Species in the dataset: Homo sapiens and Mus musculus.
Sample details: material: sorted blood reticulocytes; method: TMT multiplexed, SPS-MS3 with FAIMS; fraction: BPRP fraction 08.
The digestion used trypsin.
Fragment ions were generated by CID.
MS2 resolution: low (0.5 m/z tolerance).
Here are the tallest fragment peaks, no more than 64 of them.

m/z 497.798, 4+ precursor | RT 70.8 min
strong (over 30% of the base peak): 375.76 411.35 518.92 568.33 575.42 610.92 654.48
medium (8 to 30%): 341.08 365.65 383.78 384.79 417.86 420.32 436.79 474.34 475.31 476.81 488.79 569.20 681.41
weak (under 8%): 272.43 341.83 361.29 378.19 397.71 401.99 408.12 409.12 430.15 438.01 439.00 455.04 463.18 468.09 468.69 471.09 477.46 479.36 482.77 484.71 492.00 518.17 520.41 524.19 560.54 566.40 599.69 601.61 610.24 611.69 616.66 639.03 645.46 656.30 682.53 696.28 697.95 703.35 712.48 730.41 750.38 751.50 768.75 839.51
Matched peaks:
| m/z | ion |
|---|---|
| 417.86 | y_5²⁺ |
| 475.31 | y_6²⁺ |
| 518.92 | y_7²⁺ |
| 575.42 | y_8²⁺ |
| 610.92 | y_9²⁺ |
| 654.48 | y_10²⁺ |
| 436.79 | y_10³⁺ |
| 474.34 | y_11³⁺ |
| 568.33 | b_4 |
| 681.41 | b_5 |
| 384.79 | b_6²⁺ |
| 839.51 | b_7 |
| 420.32 | b_7²⁺ |
| 476.81 | b_8²⁺ |
| 479.36 | b_3-H2O |
| 411.35 | b_7-H2O²⁺ |
| 569.20 | b_4 13C |
| 682.53 | b_5 13C |
Putative IDs:
- [+229.1629]-LPGALSALSDLHAHK[+229.1629] 99%
Modified residues: a TMT 6/10/11-plex tag on the N-terminus and a TMT 6/10/11-plex tag on K15 | Molecular formula: C84[13C]8H152N22[15N]2O24 | Share of listed intensity explained: 71% | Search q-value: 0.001 | Measured neutral mass: 1987.163 Da | Stretches of unproven order: L1-A4, L11-K15